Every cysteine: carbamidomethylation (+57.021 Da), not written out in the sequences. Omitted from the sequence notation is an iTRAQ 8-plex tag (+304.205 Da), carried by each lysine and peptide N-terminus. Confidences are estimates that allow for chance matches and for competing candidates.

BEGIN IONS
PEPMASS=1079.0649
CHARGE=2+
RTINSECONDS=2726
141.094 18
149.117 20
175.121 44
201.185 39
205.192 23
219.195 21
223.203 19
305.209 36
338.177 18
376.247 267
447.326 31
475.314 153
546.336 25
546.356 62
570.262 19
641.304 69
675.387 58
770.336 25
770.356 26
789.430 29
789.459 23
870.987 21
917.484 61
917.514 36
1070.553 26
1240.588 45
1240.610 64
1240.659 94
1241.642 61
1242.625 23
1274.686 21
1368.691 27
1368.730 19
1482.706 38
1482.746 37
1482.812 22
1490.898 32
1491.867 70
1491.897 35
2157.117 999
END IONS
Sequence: AVAENQPFLIEAMTYR - 99%
Modified residues: only the fixed ones | Elemental formula: C90[13C]7H153N24[15N]O28S | Error: -4.2 ppm | Backbone bonds with an ion: 12 of 15
Peaks accounted for:
- 175.12: y1
- 305.21: tag ion
- 338.18: y2
- 376.25: b1
- 447.33: a2
- 475.31: b2
- 546.36: b3
- 570.26: y4
- 641.30: y5
- 675.39: b4
- 770.36: y6
- 789.43: b5
- 917.51: b6
- 1070.55: p-NH3 2+
- 1240.66: y10
- 1274.69: b9
- 1368.69: y11
- 1482.75: y12
- 2157.12: p

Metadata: Sampled organism(s): Felis catus. Sample conditions: time: 7 days post-infection. Peptides were generated by digestion with trypsin. Spectra from TripleTOF 5600.